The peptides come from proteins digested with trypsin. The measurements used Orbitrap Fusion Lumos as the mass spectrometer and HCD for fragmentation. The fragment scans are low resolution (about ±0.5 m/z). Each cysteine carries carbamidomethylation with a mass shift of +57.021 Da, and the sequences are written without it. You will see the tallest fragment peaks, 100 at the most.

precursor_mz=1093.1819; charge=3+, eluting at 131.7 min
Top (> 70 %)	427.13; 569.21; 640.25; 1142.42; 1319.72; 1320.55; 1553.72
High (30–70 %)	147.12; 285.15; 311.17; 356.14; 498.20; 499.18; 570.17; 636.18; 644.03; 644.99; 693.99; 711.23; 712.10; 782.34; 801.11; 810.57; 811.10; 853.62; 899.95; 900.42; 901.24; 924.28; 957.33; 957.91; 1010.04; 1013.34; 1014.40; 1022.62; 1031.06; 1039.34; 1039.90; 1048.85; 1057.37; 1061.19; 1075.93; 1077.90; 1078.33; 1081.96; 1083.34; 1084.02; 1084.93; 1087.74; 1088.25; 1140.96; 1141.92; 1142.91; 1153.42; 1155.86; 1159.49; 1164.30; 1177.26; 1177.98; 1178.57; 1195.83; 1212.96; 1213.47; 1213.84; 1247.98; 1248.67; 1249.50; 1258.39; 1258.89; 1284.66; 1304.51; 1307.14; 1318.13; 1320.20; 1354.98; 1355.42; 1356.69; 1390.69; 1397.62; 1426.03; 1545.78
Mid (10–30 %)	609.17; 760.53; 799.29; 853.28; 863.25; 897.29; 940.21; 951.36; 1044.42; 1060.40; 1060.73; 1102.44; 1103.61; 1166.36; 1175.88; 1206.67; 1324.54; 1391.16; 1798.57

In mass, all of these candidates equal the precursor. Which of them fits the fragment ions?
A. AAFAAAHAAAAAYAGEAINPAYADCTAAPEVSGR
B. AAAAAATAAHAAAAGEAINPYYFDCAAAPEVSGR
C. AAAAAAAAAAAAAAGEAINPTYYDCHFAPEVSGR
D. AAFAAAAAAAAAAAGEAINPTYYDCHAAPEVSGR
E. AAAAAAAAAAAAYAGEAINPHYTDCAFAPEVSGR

It is C, AAAAAAAAAAAAAAGEAINPTYYDCHFAPEVSGR. Matched b and y fragment ions: 17 for A, 7 for B, 26 for C, 5 for D and 17 for E.

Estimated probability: 99%
Assignments: {"285.15": "b4", "356.14": "b5", "427.13": "b6", "498.20": "b7", "569.21": "b8", "570.17": "b8 13C", "640.25": "b9", "711.23": "b10", "782.34": "b11", "853.28": "b12", "951.36": "y28³⁺", "1013.34": "y17²⁺", "1048.85": "y18²⁺", "1060.40": "b24²⁺", "1141.92": "y20²⁺", "1159.49": "y10", "1177.98": "y21²⁺", "1212.96": "y22²⁺", "1248.67": "y23²⁺", "1319.72": "y25²⁺", "1355.42": "y26²⁺", "1390.69": "y27²⁺", "1426.03": "y28²⁺", "1798.57": "y15"}